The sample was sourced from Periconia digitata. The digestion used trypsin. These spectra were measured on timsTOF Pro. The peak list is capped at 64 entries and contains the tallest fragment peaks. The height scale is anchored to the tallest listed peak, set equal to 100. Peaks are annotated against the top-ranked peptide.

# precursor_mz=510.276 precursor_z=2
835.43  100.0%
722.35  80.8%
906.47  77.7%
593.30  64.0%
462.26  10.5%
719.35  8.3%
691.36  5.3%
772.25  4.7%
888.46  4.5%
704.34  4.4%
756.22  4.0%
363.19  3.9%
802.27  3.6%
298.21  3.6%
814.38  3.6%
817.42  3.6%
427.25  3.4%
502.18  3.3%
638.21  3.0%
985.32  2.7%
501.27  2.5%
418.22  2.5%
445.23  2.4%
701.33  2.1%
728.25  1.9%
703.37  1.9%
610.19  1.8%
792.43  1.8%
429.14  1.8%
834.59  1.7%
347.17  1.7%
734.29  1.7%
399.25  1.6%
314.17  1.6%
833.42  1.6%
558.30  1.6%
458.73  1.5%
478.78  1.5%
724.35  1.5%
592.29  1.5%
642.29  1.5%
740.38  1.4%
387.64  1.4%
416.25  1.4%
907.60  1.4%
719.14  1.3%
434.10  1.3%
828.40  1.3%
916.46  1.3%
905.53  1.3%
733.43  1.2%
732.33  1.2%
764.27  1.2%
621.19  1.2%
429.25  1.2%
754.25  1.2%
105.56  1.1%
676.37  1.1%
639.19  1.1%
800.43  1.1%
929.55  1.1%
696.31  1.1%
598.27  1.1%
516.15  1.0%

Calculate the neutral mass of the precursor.
That works out to 1018.537 Da: (m/z − 1.00728) × 2.

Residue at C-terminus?
R, that is, arginine.

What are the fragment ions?
363.19: y(3) +TSR | 462.26: y(4) +V | 593.30: y(5) +M | 722.35: y(6) +E | 835.43: y(7) +L | 418.22: y(7)^2 | 906.47: y(8) +A | 298.21: b(3) +IAL | 427.25: b(4) +E | 558.30: b(5) +M | 704.34: y(6)-18 | 817.42: y(7)-18 | 888.46: y(8)-18 | 445.23: y(8)-17^2 | 501.27: parent-18^2 | 314.17: ALE internal

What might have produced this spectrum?
IALEMVTSR (prob. 0.99)

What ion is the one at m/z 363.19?
What appears at m/z 363.19 is y(3), namely the last 3 residues (TSR), charge 1+.

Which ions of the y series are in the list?
y3, y4, y5, y6, y7 and y8.